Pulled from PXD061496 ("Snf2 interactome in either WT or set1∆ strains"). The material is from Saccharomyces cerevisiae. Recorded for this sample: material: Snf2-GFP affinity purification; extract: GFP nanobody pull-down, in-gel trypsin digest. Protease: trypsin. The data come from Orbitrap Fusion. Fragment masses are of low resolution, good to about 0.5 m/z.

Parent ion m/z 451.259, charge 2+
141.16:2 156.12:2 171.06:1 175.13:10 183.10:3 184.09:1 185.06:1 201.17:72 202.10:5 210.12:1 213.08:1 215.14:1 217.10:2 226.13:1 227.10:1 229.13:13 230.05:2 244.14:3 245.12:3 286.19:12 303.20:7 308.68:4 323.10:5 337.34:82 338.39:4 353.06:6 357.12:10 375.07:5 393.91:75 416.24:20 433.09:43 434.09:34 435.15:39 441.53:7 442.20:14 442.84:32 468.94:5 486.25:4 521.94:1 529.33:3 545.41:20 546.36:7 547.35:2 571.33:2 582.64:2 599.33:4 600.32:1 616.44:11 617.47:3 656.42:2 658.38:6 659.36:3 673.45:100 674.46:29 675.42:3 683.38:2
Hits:
1. DIGAELKR	0.99
Modified residues: none
Molecular formula: C38H68N12O13
Monoisotopic mass: 900.5029 Da
Cleavages seen: 7 of 7
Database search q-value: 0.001
Protein: Transcription regulatory protein SNF2 (SNF2, P22082)
Protein's organism: Saccharomyces cerevisiae
Precursor neutral mass: 900.503 Da
Ions assigned:
175.13  y1
201.17  a2
229.13  b2
286.19  b3
303.20  y2
308.68  y5 2+
337.34  y6 2+
357.12  b4
393.91  y7 2+
416.24  y3
442.20  precursor-H2O 2+
486.25  b5
545.41  y4
546.36  y4 M+1
616.44  y5
617.47  y5 M+1
673.45  y6
674.46  y6 M+1